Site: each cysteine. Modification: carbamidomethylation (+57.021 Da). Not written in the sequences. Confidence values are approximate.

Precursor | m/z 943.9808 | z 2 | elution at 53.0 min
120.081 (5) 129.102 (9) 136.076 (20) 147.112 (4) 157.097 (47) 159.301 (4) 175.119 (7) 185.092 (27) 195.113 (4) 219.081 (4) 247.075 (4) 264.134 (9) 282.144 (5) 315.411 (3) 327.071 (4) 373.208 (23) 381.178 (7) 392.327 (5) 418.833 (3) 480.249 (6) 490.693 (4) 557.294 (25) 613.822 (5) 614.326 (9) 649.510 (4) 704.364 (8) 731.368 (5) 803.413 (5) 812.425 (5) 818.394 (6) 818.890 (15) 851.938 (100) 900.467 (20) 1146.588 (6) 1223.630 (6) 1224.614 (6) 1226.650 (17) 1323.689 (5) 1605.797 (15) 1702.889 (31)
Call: SPPPADVSTFLAFPSPEK
Certainty: 90%
Could also be: -
Precursor error: +0.5 ppm
Intensity explained: 72%
Backbone bonds with an ion: 8 of 17
From protein: Ran GTPase-activating protein 1 (RANGAP1, P46060)
Protein positions: 428-445
Protein's organism: Homo sapiens
Observed mass: 1885.947 Da
Order not fixed by the main ion series: P4-V7, S8-A12, P14-S15, P16-E17
Peak annotations: imm. F (120.081), y_1-H2O (129.102), y_1 (147.112), a_2 (157.097), b_2 (185.092), internal PP (195.113), b_3-H2O (264.134), b_3 (282.144), y_3 (373.208), internal PPAD (381.178), internal PPADV (480.249), y_5 (557.294), y_6 (704.364), y_15 2+ (803.413), y_16 2+ (851.938), y_17 2+ (900.467), y_11 (1223.630), y_15 (1605.797), y_16 (1702.889)

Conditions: Organism of origin: Homo sapiens. Fragmentation technique: HCD.